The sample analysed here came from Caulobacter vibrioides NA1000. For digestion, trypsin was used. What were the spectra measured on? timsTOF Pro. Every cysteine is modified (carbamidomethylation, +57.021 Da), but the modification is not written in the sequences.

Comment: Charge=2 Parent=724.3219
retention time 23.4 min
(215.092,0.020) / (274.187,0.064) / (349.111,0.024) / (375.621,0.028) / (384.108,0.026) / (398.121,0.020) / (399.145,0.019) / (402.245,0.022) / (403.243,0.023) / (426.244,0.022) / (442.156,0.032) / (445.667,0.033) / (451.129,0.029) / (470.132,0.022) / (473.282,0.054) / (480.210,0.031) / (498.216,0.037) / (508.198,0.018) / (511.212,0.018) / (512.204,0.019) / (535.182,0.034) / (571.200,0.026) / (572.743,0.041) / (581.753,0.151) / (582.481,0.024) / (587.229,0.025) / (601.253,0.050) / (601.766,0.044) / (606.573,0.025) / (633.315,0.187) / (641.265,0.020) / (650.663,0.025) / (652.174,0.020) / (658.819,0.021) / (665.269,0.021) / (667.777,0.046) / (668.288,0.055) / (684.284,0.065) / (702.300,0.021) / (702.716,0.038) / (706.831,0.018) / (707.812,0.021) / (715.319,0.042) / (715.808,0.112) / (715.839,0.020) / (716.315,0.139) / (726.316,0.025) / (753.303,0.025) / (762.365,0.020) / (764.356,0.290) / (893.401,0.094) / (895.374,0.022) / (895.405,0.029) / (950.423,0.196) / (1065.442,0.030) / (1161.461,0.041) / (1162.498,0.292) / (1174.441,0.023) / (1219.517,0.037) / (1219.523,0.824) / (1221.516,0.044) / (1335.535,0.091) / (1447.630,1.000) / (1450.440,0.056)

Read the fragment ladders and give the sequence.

A neutral mass of 1446.629 Da follows from the precursor at m/z 724.3219 with charge 2+.

Reading from the C-terminal end, the y series starts at water plus a proton (19.018):
y2 274.187: +255.169 = perhaps R + V (order unknown)
y3 402.245: +128.058 = Q
y4 473.282: +71.037 = A
y5 633.315: +160.033 = C(+57.02)
y6 764.356: +131.041 = M
y7 893.401: +129.045 = E
y8 950.423: +57.022 = G
y9 1065.442: +115.019 = D
y10 1162.498: +97.056 = P
y11 1219.517: +57.019 = G
Delta (MH+ - last y): 228.12 = perhaps D + L/I, or E + V (order unknown)

The b-ion series, read from the N-terminus, with a start of 1.007 (one proton):
b 498.216: +497.209 = a stretch of undetermined residues
b 684.284: +186.068 = perhaps W, or A + D, or E + G (order unknown)
b 1174.441: +490.157 = a stretch of undetermined residues
MH+ less water exceeds the last b ion by 255.18, corresponding to perhaps R + V (order unknown)

Putting the steps together: (228.12 Da)GPDGEMCAQ(255.169 Da). This is not a full sequence.

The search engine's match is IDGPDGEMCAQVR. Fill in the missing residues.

228.12: ID, 228.111 by calculation
255.169: VR, 255.170 by calculation
Its calculated mass is 1446.623 Da, and the precursor gives 1446.629.

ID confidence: 99%
Assigned peaks: 274.187: y2+ | 402.245: y3+ | 473.282: y4+ | 480.210: b5-H2O+ | 498.216: b5+ | 572.743: y10-H2O++ | 581.753: y10++ | 601.253: y11-H2O++ | 633.315: y5+ | 667.777: y12++ | 684.284: b7+ | 715.319: precursor-H2O++ | 715.808: precursor-NH3++ | 716.315: precursor-NH3++ 13C | 764.356: y6+ | 893.401: y7+ | 950.423: y8+ | 1065.442: y9+ | 1162.498: y10+ | 1174.441: b11+ | 1219.517: y11+ | 1447.630: precursor+